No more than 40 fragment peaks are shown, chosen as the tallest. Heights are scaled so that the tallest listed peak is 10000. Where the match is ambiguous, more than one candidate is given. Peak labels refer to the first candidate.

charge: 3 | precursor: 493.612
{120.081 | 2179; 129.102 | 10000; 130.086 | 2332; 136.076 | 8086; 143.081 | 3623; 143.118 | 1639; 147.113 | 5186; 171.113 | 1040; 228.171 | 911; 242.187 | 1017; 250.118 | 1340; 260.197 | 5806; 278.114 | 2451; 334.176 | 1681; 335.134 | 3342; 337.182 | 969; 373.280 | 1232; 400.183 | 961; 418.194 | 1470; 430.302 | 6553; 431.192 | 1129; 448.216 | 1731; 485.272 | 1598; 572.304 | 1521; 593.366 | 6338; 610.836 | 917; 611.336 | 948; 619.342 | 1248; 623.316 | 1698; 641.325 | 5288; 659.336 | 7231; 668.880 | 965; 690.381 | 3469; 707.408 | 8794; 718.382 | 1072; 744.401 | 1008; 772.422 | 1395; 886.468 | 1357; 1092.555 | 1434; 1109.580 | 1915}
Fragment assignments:
y1: 147.11
y2: 260.20
y3: 373.28
y4: 430.30
y5: 593.37
y6: 707.41
y10: 1109.58
y11^2: 619.34
y12^2: 668.88
b2: 143.08
b5: 485.27
b6: 572.30
b7: 659.34
b8: 772.42
b9: 886.47
y1-H2O: 129.10
y1-NH3: 130.09
y2-H2O: 242.19
y6-NH3: 690.38
y10-NH3: 1092.56
y11-NH3^2: 610.84
b7-H2O: 641.33
int. AV-CO: 143.12
int. AV: 171.11
int. VK: 228.17
int. NY-CO: 250.12
int. NY: 278.11
int. YGI: 334.18
int. NYG: 335.13
int. KDSS: 418.19
int. LNYG: 448.22
immonium Y: 136.08
y11-NH3^2+i: 611.34
Hits:
1) AAVKDSSLNYGILK - 99%
Calculated monoisotopic mass: 1477.8140 Da | Explained intensity: 92% | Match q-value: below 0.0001 | From protein: Complement component c3-1 (C3, F8R8R0) | Location: 904-917 | Taxon: Dicentrarchus labrax | Stretches of unproven order: none

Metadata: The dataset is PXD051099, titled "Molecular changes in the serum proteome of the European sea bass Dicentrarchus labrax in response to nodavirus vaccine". Organism: Dicentrarchus labrax. Sample details: material: blood serum. The sample was digested using trypsin. The instrument used was Orbitrap Exploris 480.